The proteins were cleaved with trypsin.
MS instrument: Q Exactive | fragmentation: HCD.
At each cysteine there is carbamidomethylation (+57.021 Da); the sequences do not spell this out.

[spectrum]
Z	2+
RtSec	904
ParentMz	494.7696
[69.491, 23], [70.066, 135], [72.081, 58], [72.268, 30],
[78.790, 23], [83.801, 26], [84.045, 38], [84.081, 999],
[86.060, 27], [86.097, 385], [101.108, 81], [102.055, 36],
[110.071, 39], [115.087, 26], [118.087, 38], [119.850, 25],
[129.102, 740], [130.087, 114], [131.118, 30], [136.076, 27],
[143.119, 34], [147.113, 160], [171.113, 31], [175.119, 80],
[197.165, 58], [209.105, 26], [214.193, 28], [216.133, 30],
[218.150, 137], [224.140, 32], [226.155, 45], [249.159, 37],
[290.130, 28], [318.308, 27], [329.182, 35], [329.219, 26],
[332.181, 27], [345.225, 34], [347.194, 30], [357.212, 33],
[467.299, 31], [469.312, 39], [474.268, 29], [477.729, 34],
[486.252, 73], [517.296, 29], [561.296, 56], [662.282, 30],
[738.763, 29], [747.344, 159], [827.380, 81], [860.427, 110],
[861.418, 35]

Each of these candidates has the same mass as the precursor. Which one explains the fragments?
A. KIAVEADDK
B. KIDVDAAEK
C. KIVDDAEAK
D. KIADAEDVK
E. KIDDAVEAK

Candidate E. Counting the matched b and y ions gives 3 for A, 5 for B, 5 for C, 4 for D and 7 for E.

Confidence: 99%
Annotation:
* 147.113 = y(1) +K
* 218.150 = y(2) +A
* 347.194 = y(3) +E
* 517.296 = y(5) +AV
* 747.344 = y(7) +DD
* 860.427 = y(8) +I
* 357.212 = b(3) +KID
* 129.102 = y(1)-H2O
* 130.087 = y(1)-NH3
* 329.182 = y(3)-H2O
* 101.108 = a(1)
* 214.193 = a(2)
* 329.219 = a(3)
* 486.252 = prec-NH3++
* 72.081 = immonium V
* 84.045 = immonium E-H2O
* 84.081 = immonium K-NH3
* 86.097 = immonium L/I
* 102.055 = immonium E